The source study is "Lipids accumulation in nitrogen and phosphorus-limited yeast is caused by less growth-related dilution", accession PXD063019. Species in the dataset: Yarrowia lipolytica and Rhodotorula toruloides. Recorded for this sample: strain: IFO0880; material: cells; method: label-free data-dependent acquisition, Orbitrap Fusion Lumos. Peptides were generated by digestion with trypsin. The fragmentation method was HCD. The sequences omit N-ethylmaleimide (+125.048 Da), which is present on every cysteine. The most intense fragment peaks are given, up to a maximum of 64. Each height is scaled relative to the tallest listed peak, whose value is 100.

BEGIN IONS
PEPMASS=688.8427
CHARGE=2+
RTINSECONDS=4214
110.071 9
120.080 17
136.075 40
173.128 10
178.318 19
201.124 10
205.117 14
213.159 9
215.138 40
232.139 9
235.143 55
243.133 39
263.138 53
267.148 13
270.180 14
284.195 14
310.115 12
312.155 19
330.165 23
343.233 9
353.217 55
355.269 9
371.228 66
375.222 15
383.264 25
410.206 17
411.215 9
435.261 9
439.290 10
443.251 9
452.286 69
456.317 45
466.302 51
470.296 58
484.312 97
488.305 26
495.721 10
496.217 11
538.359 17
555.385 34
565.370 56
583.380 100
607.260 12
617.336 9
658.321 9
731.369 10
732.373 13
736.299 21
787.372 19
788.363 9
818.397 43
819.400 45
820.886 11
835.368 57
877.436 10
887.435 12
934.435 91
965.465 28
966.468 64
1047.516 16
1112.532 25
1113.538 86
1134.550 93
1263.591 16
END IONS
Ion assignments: {"607.260": "y4", "736.299": "y5", "835.368": "y6", "934.435": "y7", "1047.516": "y8", "1134.550": "y9", "1263.591": "y10", "243.133": "b2", "330.165": "b3", "443.251": "b4", "312.155": "b3-H2O", "215.138": "a2"}
Matches: {"LESIVVECMTK": 0.99}
Molecular formula: C59H101N13O20S2
Monoisotopic mass: 1375.6727 Da
Error: -1.4 ppm
Explained intensity: 23%
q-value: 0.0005
Neutral mass: 1375.671 Da
Residues whose order the peaks leave open: C8-K11